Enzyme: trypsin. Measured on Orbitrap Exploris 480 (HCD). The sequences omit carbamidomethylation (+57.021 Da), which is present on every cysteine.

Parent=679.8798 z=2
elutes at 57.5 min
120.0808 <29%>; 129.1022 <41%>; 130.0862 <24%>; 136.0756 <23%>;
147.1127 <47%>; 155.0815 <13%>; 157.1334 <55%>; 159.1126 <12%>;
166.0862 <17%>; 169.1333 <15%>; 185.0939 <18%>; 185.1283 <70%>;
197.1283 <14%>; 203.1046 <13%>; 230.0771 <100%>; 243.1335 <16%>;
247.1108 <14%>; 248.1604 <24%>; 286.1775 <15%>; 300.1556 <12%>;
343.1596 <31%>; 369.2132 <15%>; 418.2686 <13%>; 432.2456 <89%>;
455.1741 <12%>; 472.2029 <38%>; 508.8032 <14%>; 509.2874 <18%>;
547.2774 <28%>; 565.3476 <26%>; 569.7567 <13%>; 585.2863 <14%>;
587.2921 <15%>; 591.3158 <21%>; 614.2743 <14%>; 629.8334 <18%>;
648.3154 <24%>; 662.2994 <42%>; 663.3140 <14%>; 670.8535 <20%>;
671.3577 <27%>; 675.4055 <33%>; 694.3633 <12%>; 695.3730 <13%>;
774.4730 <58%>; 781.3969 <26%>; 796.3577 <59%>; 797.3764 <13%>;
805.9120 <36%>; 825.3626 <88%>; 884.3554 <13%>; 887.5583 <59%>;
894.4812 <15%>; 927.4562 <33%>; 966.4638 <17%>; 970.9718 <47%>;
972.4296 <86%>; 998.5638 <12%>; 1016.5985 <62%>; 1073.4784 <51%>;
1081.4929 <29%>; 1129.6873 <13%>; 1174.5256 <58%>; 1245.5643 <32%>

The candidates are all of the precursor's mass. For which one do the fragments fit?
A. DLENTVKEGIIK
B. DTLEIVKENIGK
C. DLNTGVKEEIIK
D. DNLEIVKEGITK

DNLEIVKEGITK, option D. Matched b and y ions per candidate: 3 for A, 2 for B, 4 for C and 14 for D.

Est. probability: 0.99
Assignments:
147.11  y(1)
248.16  y(2)
418.27  y(4)
675.41  y(6)
774.47  y(7)
887.56  y(8)
1016.60  y(9)
508.80  y(9)^2
1129.69  y(10)
565.35  y(10)^2
230.08  b(2)
343.16  b(3)
472.20  b(4)
585.29  b(5)
129.10  y(1)-18
130.09  y(1)-17
455.17  b(4)-17
671.36  prec-17^2
300.16  int EGI
Looks chimeric with: IATTFYDDPTSK (2+, m/z 679.83): b(2) 185.13, b(3) 286.18, y(4) 432.25, y(6) 662.30, y(7) 825.36, y(8) 972.43, y(9) 1073.48, y(10) 1174.53, y(11) 1245.56